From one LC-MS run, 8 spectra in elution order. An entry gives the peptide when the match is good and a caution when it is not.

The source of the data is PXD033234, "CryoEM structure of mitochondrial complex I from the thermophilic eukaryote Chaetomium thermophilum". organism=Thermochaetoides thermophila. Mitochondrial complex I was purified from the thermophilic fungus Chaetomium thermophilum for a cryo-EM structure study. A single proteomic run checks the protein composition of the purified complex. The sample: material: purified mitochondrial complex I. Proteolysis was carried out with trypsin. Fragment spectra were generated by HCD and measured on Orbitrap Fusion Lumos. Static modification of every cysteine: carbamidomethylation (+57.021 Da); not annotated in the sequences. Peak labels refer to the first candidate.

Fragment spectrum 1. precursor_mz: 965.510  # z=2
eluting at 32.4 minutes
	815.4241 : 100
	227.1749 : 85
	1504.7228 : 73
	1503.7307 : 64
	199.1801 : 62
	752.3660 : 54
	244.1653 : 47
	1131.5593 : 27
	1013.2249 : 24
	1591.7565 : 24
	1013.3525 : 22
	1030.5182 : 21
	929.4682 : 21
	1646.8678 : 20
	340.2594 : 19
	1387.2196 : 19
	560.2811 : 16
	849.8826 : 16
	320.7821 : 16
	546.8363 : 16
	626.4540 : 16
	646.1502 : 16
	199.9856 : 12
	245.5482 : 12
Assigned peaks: 199.1801 [a2], 227.1749 [b2], 244.1653 [y2], 340.2594 [b3], 752.3660 [y15^2], 815.4241 [y8], 929.4682 [y9], 1030.5182 [y10], 1131.5593 [y11], 1503.7307 [y15], 1504.7228 [y15 iso1]
What it could be:
  IILSPSSTTTNPTSGQTPK [90%]
PTMs: none
Formula: C82H140N22O31
Explained intensity: 71%
Residues the ladder does not order: P5-T8, P12-T17, P18-K19

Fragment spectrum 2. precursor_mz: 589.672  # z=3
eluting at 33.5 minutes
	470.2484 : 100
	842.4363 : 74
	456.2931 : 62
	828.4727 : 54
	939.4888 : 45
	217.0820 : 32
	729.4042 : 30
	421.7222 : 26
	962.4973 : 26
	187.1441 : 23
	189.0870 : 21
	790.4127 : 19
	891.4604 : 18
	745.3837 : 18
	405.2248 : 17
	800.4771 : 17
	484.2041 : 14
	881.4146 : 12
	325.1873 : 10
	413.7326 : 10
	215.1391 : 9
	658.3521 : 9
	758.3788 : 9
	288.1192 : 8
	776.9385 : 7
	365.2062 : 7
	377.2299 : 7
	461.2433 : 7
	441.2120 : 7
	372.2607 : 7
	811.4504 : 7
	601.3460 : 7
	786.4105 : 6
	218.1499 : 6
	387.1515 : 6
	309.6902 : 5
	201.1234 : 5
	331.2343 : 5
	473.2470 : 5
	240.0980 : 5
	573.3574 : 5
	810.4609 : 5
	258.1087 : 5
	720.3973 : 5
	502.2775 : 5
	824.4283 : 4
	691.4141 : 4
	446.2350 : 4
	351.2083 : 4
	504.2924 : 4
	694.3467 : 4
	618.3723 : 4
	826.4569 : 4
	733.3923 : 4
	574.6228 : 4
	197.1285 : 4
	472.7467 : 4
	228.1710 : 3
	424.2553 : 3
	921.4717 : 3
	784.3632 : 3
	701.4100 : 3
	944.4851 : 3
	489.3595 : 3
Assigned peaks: 187.1441 [a2], 197.1285 [b2-H2O], 215.1391 [b2], 372.2607 [y3], 720.3973 [y14^2], 776.9385 [y15^2]
What it could be:
  TIISSTGALSLDHVPKK [90%]
PTMs: none
Formula: C78H135N21O25
Explained intensity: 6%
Residues the ladder does not order: T1-I2, S4-V14, P15-K17
Probable second peptide in the scan: GPLHPVQVPPSSDPIAR (3+), giving 405.2248 [b4], 456.2931 [y4], 502.2775 [b5], 601.3460 [b6], 658.3521 [y6], 729.4042 [b7], 745.3837 [y7], 828.4727 [b8], 842.4363 [y8], 939.4888 [y9]

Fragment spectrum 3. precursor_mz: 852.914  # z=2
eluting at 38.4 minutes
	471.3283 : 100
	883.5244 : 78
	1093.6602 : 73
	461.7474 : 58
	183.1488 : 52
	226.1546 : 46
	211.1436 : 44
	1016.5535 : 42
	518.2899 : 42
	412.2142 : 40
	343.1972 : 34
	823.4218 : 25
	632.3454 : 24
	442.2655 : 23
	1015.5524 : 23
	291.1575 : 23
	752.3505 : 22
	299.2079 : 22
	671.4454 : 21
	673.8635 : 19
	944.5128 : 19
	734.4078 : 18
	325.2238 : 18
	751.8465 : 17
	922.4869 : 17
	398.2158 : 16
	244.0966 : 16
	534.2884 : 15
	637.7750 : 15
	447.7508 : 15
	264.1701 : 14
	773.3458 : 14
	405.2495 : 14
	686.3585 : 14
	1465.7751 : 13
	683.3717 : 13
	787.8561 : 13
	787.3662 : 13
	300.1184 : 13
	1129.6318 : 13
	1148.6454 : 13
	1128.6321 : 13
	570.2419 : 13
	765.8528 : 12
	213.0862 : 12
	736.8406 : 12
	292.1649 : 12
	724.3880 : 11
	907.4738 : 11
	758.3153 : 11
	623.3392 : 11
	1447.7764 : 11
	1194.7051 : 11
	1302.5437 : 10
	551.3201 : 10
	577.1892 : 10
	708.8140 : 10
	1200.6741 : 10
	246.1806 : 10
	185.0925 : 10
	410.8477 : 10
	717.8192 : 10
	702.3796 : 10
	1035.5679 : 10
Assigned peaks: 577.1892 [b5], 944.5128 [y9], 1015.5524 [y10], 1128.6321 [y11], 1129.6318 [y11 iso1]
What it could be:
  SCEEAIAGDNSGLLLR [60%]

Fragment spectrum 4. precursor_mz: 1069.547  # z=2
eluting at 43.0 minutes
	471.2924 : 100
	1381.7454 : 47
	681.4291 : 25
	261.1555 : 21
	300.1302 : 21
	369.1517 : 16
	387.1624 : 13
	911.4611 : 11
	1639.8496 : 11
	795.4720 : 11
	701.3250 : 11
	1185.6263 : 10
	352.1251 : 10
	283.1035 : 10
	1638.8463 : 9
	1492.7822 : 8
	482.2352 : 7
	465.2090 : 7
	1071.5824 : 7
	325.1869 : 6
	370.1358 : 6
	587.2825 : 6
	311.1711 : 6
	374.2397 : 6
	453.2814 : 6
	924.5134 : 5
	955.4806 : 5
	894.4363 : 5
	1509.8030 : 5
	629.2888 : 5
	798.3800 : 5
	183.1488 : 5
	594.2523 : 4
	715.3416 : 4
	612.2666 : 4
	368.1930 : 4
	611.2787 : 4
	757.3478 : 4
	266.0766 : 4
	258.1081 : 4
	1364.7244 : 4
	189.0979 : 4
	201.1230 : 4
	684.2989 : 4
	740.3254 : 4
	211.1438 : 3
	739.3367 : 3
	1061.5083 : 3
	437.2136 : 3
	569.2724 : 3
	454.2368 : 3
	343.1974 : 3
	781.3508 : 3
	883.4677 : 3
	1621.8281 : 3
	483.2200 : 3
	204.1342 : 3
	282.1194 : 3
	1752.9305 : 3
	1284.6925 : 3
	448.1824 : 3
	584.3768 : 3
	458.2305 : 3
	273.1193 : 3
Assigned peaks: 183.1488 [int(PI-CO)], 201.1230 [int(SI)], 204.1342 [y2], 211.1438 [int(PI)], 258.1081 [int(EQ)], 261.1555 [y3], 273.1193 [int(GQS)], 282.1194 [b3-H2O], 283.1035 [b3-NH3], 300.1302 [b3], 311.1711 [int(PVN)], 325.1869 [int(QPV)], 369.1517 [b4-H2O], 370.1358 [b4-NH3], 374.2397 [y4], 387.1624 [b4], 471.2924 [y5], 482.2352 [b5-H2O], 483.2200 [b5-NH3], 584.3768 [y6], 587.2825 [int(PVNFE)], 611.2787 [b6-H2O], 612.2666 [b6-NH3], 629.2888 [b6], 681.4291 [y7], 701.3250 [int(PVNFEN)], 739.3367 [b7-H2O], 740.3254 [b7-NH3], 757.3478 [b7], 795.4720 [y8], 924.5134 [y9], 1071.5824 [y10], 1185.6263 [y11], 1284.6925 [y12], 1364.7244 [y13-NH3], 1381.7454 [y13], 1492.7822 [y14-NH3], 1509.8030 [y14], 1621.8281 [y15-NH3], 1638.8463 [y15], 1639.8496 [y15 iso1]
What it could be:
  NGQSIEQPVNFENPIPLGGK [99%]
PTMs: none
Formula: C94H148N26O31
Explained intensity: 80%
Residues the ladder does not order: N1-Q3, G19-K20

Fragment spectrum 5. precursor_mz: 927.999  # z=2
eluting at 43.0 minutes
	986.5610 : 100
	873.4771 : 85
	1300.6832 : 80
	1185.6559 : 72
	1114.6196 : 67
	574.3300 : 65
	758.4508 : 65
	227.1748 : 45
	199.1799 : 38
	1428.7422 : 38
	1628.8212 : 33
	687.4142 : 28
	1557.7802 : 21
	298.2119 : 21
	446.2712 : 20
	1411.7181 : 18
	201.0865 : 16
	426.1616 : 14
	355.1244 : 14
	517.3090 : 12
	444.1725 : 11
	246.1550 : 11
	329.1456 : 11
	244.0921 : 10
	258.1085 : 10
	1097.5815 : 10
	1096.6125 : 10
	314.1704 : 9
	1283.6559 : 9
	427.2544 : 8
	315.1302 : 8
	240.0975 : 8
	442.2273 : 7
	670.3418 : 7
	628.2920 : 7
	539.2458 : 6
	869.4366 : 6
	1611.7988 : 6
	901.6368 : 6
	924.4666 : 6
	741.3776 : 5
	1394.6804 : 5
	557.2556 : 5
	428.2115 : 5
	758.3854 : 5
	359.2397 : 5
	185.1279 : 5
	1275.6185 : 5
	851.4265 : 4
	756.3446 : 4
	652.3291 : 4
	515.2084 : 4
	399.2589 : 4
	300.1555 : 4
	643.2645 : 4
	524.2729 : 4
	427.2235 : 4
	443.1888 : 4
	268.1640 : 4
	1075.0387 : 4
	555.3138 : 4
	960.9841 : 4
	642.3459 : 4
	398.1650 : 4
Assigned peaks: 185.1279 [int(LA)], 199.1799 [a2], 201.0865 [int(AE)], 227.1748 [b2], 240.0975 [int(EQ-H2O)], 244.0921 [int(QD)], 246.1550 [y2], 258.1085 [int(EQ)], 298.2119 [b3], 300.1555 [int(LDA)], 314.1704 [int(LAE)], 315.1302 [int(QDA)], 329.1456 [int(AEQ)], 359.2397 [y3], 399.2589 [a4], 427.2544 [b4], 428.2115 [int(DAQL)], 442.2273 [int(LAEQ)], 443.1888 [int(QDAQ)], 444.1725 [int(AEQD)], 446.2712 [y4], 517.3090 [y5], 555.3138 [b5], 574.3300 [y6], 642.3459 [a6], 652.3291 [b6-H2O], 670.3418 [b6], 687.4142 [y7], 741.3776 [b7], 758.4508 [y8], 851.4265 [b8-H2O], 869.4366 [b8], 873.4771 [y9], 986.5610 [y10], 1096.6125 [y11-H2O], 1114.6196 [y11], 1185.6559 [y12], 1283.6559 [y13-NH3], 1300.6832 [y13], 1411.7181 [y14-NH3], 1428.7422 [y14], 1557.7802 [y15], 1611.7988 [y16-NH3], 1628.8212 [y16]
What it could be:
  ILAEQDAQLDALGASIAR [99%]
PTMs: none
Formula: C79H135N23O28
Explained intensity: 89%
Residues the ladder does not order: A17-R18

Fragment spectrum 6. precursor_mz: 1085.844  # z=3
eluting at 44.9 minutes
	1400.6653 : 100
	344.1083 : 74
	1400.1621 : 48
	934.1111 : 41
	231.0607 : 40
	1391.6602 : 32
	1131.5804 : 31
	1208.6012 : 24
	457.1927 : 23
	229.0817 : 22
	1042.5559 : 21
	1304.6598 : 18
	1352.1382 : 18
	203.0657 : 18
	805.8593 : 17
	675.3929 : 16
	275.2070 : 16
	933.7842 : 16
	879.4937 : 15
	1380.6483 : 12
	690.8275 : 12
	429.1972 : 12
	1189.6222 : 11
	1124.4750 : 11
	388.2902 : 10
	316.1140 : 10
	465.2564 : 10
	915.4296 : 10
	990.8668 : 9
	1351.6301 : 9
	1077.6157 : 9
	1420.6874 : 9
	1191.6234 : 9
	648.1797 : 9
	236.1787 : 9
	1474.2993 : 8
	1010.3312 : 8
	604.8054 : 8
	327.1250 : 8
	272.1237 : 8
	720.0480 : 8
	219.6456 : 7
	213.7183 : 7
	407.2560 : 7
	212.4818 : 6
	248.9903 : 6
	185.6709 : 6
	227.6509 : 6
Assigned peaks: 203.0657 [int(DD-CO)], 229.0817 [b2], 231.0607 [int(DD)], 272.1237 [int(PSS)], 275.2070 [y2], 316.1140 [a3], 344.1083 [b3], 388.2902 [y3], 429.1972 [a4], 457.1927 [b4], 465.2564 [int(PPNR)], 675.3929 [int(PPNRPL)], 879.4937 [y7], 1042.5559 [y8], 1131.5804 [b10], 1189.6222 [y9], 1304.6598 [y10], 1351.6301 [y23^2], 1352.1382 [y23^2 iso1], 1391.6602 [y24-NH3^2], 1400.1621 [y24^2], 1400.6653 [y24^2 iso1]
What it could be:
  (ac)-ADDLPPNRPLPSSFDGDDDFYNETFLKK [90%]
PTMs: acetylation on the N-terminus
Formula: C146H211N35O50
Explained intensity: 67%
Residues the ladder does not order: A1-D2, P6-L10, P11-D18, N22-F25

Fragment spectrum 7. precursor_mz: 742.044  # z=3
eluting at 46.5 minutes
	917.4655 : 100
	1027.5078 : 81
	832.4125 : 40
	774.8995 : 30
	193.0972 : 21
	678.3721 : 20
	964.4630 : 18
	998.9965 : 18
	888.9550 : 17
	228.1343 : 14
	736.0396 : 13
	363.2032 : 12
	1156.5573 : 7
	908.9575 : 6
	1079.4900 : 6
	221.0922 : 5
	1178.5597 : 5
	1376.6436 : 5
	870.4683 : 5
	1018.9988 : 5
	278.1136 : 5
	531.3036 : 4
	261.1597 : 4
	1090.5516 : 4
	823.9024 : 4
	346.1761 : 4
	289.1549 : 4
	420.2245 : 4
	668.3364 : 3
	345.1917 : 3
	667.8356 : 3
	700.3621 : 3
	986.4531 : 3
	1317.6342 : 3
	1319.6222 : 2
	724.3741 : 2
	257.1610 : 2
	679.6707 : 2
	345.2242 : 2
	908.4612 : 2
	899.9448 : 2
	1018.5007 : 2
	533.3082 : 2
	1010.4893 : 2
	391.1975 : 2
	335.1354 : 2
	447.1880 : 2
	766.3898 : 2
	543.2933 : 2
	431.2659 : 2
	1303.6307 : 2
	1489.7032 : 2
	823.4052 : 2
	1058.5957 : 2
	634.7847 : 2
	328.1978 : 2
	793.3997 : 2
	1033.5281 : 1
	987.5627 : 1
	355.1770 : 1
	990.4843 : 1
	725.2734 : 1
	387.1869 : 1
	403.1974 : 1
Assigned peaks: 193.0972 [int(GY-CO)], 221.0922 [int(GY)], 228.1343 [b3], 257.1610 [y2-NH3], 278.1136 [int(GYG)], 328.1978 [y3-NH3], 345.2242 [y3], 363.2032 [a4], 387.1869 [int(GIDT)], 391.1975 [b4], 531.3036 [y4], 543.2933 [b6-H2O], 667.8356 [y11^2], 668.3364 [y11^2 iso1], 678.3721 [y5], 724.3741 [y12^2], 736.0396 [precursor-H2O^3], 766.3898 [y13-NH3^2], 774.8995 [y13^2], 793.3997 [y6], 823.4052 [y14-H2O^2], 823.9024 [y14-NH3^2], 832.4125 [y14^2], 888.9550 [y15^2], 908.4612 [y16-H2O^2], 908.9575 [y16-NH3^2], 917.4655 [y16^2], 964.4630 [y8], 990.4843 [y17-NH3^2], 998.9965 [y17^2], 1018.5007 [y18-H2O^2], 1018.9988 [y18-NH3^2], 1027.5078 [y18^2], 1079.4900 [y9], 1178.5597 [y10], 1317.6342 [y11-NH3]
What it could be:
  GLGYGIDTIRVDGNDFWAVR [99%]
PTMs: none
Formula: C100H150N28O30
Explained intensity: 86%
Residues the ladder does not order: G1-L2, G13-N14, A18-R20

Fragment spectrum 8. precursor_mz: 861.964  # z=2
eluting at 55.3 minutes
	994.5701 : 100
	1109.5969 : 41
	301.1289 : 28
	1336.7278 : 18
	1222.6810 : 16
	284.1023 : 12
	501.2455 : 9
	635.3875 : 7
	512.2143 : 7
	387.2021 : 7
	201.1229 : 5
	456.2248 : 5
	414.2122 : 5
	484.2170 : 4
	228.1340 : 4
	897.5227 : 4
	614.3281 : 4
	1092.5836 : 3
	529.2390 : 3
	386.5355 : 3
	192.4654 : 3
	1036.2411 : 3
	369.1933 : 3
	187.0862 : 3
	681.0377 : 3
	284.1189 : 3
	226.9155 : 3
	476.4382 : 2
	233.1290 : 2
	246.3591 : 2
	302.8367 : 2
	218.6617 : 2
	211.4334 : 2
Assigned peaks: 201.1229 [b2], 228.1340 [int(NI)], 301.1289 [int(WN)], 369.1933 [b3-H2O], 387.2021 [b3], 414.2122 [int(LWN)], 484.2170 [b4-NH3], 501.2455 [b4], 529.2390 [int(WNID)], 614.3281 [b5], 635.3875 [y5], 897.5227 [y7], 994.5701 [y8], 1109.5969 [y9], 1222.6810 [y10], 1336.7278 [y11]
What it could be:
  SLWNIDPYVYLALR [99%]
PTMs: none
Formula: C83H123N19O21
Explained intensity: 81%
Residues the ladder does not order: S1-L2, Y8-V9, Y10-R14